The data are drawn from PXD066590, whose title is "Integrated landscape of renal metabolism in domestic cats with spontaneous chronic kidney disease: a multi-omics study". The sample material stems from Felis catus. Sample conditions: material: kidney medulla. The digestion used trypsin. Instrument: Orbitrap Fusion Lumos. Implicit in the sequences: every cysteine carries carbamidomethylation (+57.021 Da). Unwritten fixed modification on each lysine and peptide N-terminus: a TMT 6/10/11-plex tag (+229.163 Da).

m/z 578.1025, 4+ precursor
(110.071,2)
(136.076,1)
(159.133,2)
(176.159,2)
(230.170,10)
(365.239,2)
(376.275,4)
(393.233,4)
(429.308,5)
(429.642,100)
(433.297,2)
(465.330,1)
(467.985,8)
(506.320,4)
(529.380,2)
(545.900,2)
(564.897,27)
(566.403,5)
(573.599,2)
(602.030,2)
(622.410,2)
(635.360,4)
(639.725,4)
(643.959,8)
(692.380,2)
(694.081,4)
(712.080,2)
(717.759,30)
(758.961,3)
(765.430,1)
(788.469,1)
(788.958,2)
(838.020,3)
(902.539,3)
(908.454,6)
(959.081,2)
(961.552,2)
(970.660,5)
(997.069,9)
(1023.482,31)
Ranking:
#1 YLEGTDDPVKKK - 0.99
PTMs: only the fixed ones
Chemical formula: C94[13C]16H181N19[15N]4O29
Calculated mass: 2308.3814 Da
Error: -0.2 ppm
Intensity explained: 65%
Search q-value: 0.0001
Measured neutral mass: 2308.381 Da
Order not fixed by the main ion series: T5-D6, P8-V9
Explained peaks:
y5^3: 429.642
b7: 1023.482
tag ion: 230.170
y5^2: 643.959
y6^3: 467.985
b6: 908.454
b2: 506.320
b1: 393.233
y1: 376.275
b3: 635.360
y11^3: 639.725
y9^2: 838.020
y10^2: 902.539
y11^2: 959.081
y10^3: 602.030
b4: 692.380
a1: 365.239
y3^2: 545.900
prec-H2O^4: 573.599
imm(Y): 136.076